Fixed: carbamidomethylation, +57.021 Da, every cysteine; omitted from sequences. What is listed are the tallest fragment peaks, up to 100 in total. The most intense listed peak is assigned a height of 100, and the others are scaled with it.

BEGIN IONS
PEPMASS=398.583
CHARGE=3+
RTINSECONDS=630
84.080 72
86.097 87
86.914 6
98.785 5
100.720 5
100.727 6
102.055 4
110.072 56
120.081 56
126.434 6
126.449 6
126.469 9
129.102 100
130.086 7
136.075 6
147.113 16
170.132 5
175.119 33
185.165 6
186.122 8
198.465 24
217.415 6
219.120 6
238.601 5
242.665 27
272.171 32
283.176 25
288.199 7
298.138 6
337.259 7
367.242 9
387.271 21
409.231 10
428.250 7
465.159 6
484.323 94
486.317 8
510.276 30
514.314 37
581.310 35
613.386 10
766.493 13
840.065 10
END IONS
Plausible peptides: {"KGEIPGKPVIR": "99%"}
PTMs: none; Neutral mass: 1192.727 Da; Order not fixed by the main ion series: K1-G2, E3-I4, P5-K7
Peaks accounted for: 84.080 imm K-NH3; 86.097 imm L/I; 102.055 imm E; 175.119 y1; 186.122 b2; 242.665 y4++; 283.176 int PGK; 288.199 y2; 298.138 b3-NH3; 387.271 y3; 428.250 b4; 484.323 y4; 766.493 y7
Further peaks fit a co-eluting peptide: RPIFVATHPR (3+), giving 272.171 y2; 367.242 b3; 409.231 y3; 510.276 y4; 514.314 b4; 581.310 y5

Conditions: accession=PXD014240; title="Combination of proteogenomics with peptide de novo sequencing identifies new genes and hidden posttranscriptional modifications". Taxon: Sordaria macrospora. The sample: strain: R19027 (wild type); genotype: wild type; genome: PRJNA391581; material: mycelium; time: 7 days; medium: BMM liquid medium; method: trypsin digestion, pH 8. Proteins were subjected to digestion with trypsin.